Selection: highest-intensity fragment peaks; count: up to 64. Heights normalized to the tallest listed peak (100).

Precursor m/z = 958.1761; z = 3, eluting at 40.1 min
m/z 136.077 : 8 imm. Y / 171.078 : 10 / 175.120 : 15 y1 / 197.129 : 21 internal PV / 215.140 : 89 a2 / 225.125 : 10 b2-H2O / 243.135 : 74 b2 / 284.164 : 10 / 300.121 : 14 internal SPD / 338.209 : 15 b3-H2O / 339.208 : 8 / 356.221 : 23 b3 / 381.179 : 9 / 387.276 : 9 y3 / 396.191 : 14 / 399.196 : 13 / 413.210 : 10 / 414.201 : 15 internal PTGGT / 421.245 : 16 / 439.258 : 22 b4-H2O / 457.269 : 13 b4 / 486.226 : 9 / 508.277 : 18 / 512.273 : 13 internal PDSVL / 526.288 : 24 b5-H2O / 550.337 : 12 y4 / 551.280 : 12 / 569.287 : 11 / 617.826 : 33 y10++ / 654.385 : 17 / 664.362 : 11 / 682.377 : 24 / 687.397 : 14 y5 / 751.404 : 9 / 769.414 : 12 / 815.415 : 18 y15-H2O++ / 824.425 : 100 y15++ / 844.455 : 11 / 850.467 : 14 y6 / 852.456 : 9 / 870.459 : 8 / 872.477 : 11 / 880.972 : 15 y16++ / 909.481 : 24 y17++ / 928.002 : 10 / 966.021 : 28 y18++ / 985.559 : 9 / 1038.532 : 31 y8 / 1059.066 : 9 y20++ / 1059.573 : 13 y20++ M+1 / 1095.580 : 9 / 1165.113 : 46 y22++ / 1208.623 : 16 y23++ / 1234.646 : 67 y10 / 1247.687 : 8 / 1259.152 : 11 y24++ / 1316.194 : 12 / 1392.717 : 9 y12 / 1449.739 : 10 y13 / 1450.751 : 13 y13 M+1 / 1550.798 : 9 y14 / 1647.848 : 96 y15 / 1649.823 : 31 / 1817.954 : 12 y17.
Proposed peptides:
1. EILTSPDSVLGLPTGGTPVGMYHYLVR [99%]
Modifications: none; Molecular formula: C130H206N32O39S; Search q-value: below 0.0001; Taxon: Acididesulfobacillus acetoxydans; Measured neutral mass: 2871.506 Da

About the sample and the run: The sample comes from Acididesulfobacillus acetoxydans. Experimental condition: strain: DSM 29876; material: cells; medium: anoxic basal medium with glycerol and yeast extract; time: mid-exponential phase; treatment: nitrate as electron acceptor (20 mM nitrate). The proteins underwent trypsin digestion. Which instrument and fragmentation? Orbitrap Exploris 480 and HCD.